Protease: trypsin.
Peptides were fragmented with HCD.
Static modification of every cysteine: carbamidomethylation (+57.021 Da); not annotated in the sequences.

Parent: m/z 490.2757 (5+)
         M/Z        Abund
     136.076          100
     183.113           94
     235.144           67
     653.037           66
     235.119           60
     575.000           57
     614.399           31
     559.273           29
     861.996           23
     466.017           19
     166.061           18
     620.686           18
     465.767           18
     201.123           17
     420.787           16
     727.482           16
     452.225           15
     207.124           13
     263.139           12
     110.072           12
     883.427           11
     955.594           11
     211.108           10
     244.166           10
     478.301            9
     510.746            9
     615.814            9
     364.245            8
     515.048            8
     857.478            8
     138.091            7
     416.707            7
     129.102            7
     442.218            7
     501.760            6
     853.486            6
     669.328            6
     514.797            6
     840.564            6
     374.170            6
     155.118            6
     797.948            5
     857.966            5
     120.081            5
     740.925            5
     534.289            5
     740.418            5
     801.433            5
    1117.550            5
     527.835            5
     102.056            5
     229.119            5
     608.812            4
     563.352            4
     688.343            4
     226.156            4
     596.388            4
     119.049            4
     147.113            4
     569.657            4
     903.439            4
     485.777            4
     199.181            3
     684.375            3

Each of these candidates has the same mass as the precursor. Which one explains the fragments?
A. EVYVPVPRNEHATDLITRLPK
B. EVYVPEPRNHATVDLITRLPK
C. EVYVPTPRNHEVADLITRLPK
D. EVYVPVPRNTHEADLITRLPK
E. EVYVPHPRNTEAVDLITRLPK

Selected: E, EVYVPHPRNTEAVDLITRLPK.

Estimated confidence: firm, 99%
Explained peaks:
a1: 102.056
imm. H: 110.072
y1-H2O: 129.102
imm. Y: 136.076
y1: 147.113
a2: 201.123
internal PH-CO: 207.124
b2-H2O: 211.108
y2-H2O: 226.156
b2: 229.119
internal PH: 235.119
internal VY-CO: 235.144
y2: 244.166
internal VY: 263.139
y6++: 364.245
b3-H2O: 374.170
y7++: 420.787
y8++: 478.301
y9++: 527.835
y10++: 563.352
y15+++: 575.000
y5-H2O: 596.388
y5: 614.399
y16+++: 620.686
y17+++: 653.037
internal PRNTEA: 669.328
b12-H2O++: 688.343
y6: 727.482
y19+++: 740.418
y7: 840.564
y15-NH3++: 853.486
y15++: 861.996
y8: 955.594